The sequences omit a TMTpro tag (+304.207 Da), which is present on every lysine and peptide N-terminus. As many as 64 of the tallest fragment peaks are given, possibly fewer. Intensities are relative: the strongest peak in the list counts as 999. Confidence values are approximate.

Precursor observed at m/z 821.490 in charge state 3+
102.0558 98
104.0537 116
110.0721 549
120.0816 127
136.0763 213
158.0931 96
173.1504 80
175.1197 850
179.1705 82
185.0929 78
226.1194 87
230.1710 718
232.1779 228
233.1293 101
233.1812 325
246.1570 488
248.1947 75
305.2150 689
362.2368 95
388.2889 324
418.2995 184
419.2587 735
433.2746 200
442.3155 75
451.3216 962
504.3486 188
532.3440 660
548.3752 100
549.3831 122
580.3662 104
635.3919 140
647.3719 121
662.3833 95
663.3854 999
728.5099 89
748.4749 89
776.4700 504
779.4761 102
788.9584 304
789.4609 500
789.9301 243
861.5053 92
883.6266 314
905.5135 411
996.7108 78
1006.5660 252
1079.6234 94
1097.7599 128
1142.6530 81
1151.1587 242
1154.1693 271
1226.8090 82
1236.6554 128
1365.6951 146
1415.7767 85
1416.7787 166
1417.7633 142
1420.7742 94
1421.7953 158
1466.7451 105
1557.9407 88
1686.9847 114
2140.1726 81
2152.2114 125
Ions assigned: [(663.3854, "b3"), (451.3216, "y1"), (419.2587, "b1"), (305.2150, "tag ion"), (532.3440, "b2"), (776.4700, "b4"), (905.5135, "b5"), (883.6266, "y2"), (1006.5660, "b6"), (504.3486, "a2"), (1365.6951, "b9"), (635.3919, "a3"), (1097.7599, "y4"), (1236.6554, "b8"), (549.3831, "y4 2+"), (104.0537, "Imm-M"), (1686.9847, "y9"), (1466.7451, "b10"), (779.4761, "y8 2+"), (102.0558, "Imm-E"), (748.4749, "a4"), (1557.9407, "y8"), (1226.8090, "y5"), (996.7108, "y3"), (442.3155, "y2 2+")]
ID: NLMIETTEETIKK
Assignment confidence: 0.99
Modified residues: only the fixed ones
Share of listed intensity explained: 48%
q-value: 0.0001
Protein: RNA-binding protein 47 (Rbm47, Q91WT8)
Protein positions: 252-264
Protein's organism: Mus musculus
Order not shown by the fragments: T7-E8

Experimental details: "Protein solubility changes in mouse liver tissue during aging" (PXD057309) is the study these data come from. Sample: Mus musculus. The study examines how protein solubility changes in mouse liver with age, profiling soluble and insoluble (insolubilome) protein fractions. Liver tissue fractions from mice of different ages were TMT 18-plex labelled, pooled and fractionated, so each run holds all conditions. Sample conditions: run type: fraction series; material: liver; fraction: 48. Protease for the digest: trypsin. The instrument was Orbitrap Exploris 480, and the fragmentation method was HCD.